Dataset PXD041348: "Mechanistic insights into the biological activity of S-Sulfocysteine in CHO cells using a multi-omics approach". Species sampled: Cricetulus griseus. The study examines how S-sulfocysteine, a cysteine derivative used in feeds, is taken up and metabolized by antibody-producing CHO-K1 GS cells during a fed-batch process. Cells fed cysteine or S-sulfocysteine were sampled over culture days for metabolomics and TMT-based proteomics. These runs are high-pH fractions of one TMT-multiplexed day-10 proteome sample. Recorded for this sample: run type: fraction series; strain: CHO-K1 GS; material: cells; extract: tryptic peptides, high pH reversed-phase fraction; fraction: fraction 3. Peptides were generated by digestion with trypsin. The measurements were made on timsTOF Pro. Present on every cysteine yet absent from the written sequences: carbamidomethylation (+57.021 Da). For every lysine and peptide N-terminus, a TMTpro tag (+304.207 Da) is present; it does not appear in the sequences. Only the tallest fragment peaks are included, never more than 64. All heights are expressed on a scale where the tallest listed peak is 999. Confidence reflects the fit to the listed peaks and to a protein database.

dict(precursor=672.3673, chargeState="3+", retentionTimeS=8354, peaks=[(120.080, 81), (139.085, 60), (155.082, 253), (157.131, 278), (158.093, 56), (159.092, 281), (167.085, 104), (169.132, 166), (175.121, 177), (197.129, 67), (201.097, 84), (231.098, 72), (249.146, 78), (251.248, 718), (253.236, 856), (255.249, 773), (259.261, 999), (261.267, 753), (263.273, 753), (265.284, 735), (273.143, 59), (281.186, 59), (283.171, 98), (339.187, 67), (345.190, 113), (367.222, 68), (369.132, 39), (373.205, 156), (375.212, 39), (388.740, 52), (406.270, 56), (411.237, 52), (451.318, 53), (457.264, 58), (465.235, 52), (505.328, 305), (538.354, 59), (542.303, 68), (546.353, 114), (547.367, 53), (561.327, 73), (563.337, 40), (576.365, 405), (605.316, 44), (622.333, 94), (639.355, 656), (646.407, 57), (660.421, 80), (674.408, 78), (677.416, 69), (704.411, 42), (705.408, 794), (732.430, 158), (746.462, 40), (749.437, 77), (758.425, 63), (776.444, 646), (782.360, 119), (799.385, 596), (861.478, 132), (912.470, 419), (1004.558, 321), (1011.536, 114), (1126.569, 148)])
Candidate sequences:
* TVAEALDVLCPNGPVR, probability 0.99
PTMs: only the fixed ones | Molecular formula: C81[13C]7H148N22[15N]2O27S | Theoretical neutral mass: 2014.0842 Da | Mass error: -2.0 ppm | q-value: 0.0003 | Precursor neutral mass: 2014.080 Da | Order taken from the database: T1-V2, N12-V15
Annotated peaks: 175.121: y1, 542.303: y5, 639.355: y6, 799.385: y7, 912.470: y8, 1011.536: y9, 1126.569: y10, 505.328: b2, 576.365: b3, 705.408: b4, 776.444: b5, 1004.558: b7, 158.093: y1-NH3, 411.237: y4-NH3, 622.333: y6-NH3, 782.360: y7-NH3, 677.416: a4